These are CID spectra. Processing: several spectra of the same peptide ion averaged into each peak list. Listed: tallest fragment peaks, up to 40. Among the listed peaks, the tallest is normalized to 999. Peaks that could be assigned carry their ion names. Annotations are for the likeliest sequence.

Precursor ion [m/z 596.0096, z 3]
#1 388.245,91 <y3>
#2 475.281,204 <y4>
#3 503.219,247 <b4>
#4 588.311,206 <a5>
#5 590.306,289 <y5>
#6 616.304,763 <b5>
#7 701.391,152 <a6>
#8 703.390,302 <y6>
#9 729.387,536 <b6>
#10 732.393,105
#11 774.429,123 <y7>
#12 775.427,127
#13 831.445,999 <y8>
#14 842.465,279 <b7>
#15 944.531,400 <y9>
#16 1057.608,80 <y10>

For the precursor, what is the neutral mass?
1785.007 Da; that is (m/z − 1.00728) times 3.

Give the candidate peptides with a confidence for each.
C[Carbamidomethyl]ITQLLLLGAIDSIQK
ID confidence: 99%

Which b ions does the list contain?
b4, b5, b6 and b7.

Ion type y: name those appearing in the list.
y3, y4, y5, y6, y7, y8, y9 and y10.